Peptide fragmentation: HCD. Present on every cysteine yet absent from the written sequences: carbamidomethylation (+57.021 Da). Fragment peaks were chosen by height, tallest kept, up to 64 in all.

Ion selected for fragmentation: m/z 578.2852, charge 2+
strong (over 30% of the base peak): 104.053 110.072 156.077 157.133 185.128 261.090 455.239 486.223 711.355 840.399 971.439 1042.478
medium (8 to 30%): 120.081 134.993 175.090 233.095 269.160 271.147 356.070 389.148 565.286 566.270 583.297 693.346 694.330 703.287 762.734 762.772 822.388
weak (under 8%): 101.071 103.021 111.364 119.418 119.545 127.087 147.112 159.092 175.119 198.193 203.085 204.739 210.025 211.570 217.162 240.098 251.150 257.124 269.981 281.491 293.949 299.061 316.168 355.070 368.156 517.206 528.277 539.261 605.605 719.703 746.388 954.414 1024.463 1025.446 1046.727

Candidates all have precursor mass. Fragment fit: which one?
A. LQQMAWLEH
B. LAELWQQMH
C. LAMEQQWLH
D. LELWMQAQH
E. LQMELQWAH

C (LAMEQQWLH).

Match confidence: 99%
Peaks accounted for:
mz,ion
156.077,y1 +H
269.160,y2 +L
455.239,y3 +W
583.297,y4 +Q
711.355,y5 +Q
840.399,y6 +E
971.439,y7 +M
486.223,y7^2+
1042.478,y8 +A
185.128,b2 +LA
316.168,b3 +M
251.150,y2-18
565.286,y4-18
566.270,y4-17
694.330,y5-17
822.388,y6-18
954.414,y7-17
1024.463,y8-18
1025.446,y8-17
157.133,a2
175.090,int(AM-28)
203.085,int(AM)
233.095,int(ME-28)
257.124,int(QQ)
261.090,int(ME)
389.148,int(MEQ)
517.206,int(MEQQ)
101.071,imm Q
104.053,imm M
110.072,imm H
159.092,imm W